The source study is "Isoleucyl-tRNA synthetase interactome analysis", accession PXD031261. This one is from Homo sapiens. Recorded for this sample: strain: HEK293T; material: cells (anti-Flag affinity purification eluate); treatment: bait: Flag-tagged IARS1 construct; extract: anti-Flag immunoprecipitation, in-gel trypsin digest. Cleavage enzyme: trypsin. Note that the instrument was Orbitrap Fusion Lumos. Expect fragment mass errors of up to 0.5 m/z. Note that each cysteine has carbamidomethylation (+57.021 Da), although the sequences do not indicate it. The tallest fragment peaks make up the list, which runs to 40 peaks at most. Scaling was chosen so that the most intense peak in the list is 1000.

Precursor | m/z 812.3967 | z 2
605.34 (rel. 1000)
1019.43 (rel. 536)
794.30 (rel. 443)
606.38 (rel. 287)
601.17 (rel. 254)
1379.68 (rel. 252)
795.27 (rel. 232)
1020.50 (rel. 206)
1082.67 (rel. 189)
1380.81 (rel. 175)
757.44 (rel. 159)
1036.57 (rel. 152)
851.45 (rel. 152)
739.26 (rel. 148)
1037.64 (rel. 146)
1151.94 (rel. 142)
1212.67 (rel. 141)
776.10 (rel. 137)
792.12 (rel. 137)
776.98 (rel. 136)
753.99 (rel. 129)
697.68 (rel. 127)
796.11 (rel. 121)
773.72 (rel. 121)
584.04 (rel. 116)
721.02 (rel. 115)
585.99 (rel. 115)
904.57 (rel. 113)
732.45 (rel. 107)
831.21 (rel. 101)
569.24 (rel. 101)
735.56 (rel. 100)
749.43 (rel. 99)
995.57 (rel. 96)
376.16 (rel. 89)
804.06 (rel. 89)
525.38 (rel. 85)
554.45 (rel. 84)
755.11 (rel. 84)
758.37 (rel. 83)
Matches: {"LVMEDGKMDPVAYR": "fairly high, 90%"}
Chemical formula: C70H114N18O22S2; Monoisotopic mass: 1622.7796 Da; Precursor mass error: -0.5 ppm; Matched intensity: 34%; Backbone bonds with an ion: 4 of 13; Precursor neutral mass: 1622.779 Da; Residues whose order the peaks leave open: L1-D5, G6-K7, P10-R14
Peak identities:
y5 605.34
b9 1019.43
y5 13C 606.38
b9 13C 1020.50
y9 1036.57
y7 851.45
b8 904.57